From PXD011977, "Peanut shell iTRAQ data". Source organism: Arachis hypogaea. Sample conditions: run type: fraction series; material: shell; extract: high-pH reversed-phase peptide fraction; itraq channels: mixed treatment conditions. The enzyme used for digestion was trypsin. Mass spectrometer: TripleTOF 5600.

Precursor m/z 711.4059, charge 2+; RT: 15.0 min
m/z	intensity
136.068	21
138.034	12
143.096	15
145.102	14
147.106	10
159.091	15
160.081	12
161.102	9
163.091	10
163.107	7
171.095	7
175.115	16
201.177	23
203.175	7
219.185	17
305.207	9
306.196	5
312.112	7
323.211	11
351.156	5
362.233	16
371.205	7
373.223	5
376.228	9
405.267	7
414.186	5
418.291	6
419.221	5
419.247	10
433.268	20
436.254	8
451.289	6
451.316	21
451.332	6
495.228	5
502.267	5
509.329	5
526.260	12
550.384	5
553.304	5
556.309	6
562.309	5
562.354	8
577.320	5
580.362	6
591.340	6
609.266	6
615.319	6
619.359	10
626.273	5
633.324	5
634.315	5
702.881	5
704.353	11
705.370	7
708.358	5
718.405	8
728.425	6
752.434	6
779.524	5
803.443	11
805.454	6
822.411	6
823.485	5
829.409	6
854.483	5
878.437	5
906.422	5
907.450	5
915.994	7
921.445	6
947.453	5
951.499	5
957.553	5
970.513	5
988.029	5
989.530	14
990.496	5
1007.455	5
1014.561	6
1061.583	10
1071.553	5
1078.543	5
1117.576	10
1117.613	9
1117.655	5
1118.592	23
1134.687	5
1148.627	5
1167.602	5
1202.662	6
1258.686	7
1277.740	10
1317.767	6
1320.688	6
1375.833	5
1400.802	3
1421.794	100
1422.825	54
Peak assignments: y6 = 633.324; y8 = 803.443; y9 = 989.530; b1 = 362.233; b2 = 433.268; b3 = 619.359; b4 = 718.405; y3-NH3 = 371.205; y6-H2O = 615.319; p-NH3²⁺ = 702.881; immonium W = 159.091
Matches: {"(itraq8)-GAWVAASSNVR": "fairly high, 90%"}
Monoisotopic mass: 1420.7730 Da; Mass error: +17.1 ppm; Share of listed intensity explained: 13%; Backbone bonds with an ion: 5 of 10; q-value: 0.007; Order taken from the database: A6-R11